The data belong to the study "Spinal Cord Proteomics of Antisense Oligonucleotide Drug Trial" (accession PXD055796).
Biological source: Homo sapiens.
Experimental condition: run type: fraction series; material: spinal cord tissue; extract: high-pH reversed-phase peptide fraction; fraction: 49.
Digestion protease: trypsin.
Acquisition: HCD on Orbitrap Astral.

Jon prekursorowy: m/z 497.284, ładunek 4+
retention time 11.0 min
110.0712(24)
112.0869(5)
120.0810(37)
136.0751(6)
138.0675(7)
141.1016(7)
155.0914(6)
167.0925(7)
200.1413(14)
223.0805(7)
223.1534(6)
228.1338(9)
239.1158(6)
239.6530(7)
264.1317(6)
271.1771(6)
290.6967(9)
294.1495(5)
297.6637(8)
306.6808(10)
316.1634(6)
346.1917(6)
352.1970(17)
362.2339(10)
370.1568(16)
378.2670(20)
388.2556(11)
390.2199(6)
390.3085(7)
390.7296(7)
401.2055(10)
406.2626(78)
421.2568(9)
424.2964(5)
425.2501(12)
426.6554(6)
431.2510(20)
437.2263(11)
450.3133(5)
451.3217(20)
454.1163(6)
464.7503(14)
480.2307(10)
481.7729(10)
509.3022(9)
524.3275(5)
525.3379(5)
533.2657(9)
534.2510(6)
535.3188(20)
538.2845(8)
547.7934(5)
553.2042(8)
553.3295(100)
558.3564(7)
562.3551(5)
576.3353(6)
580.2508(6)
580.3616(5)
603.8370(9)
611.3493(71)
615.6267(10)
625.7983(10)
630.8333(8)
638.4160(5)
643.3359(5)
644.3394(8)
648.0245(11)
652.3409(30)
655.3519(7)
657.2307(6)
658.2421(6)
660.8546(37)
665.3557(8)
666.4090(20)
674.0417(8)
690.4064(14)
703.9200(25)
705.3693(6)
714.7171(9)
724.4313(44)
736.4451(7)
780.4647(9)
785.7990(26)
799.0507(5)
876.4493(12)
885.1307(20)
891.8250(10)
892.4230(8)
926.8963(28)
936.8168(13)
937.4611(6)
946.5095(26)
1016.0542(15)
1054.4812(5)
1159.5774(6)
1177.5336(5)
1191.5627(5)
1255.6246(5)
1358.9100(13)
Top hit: (+304.21)-TFINLMTHIC(+57.02)K(+304.21)
Confidence: firm, 99%
Modifications: a TMTpro tag on the N-terminus, carbamidomethylation on C10 and a TMTpro tag on K11 | Bond coverage: 9 of 10 | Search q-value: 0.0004 | Protein: V-type proton ATPase subunit H (ATP6V1H, Q9UI12) | Location: 76-86 | Organism: Homo sapiens | Residues whose order the peaks leave open: L5-M6
Ion assignments: H immonium = 110.0712; F immonium = 120.0810; int IN = 228.1338; int TH = 239.1158; y2-NH3(2+) = 297.6637; int THI = 352.1970; int MTH = 370.1568; a1 = 378.2670; b1 = 406.2626; y4(2+) = 431.2510; y1 = 451.3217; y5(2+) = 481.7729; a2 = 525.3379; b2-H2O = 535.3188; y6-H2O(2+) = 538.2845; b2 = 553.3295; y7(2+) = 603.8370; y2 = 611.3493; a3 = 638.4160; y8-NH3(2+) = 652.3409; y8(2+) = 660.8546; b3 = 666.4090; y3 = 724.4313; b4 = 780.4647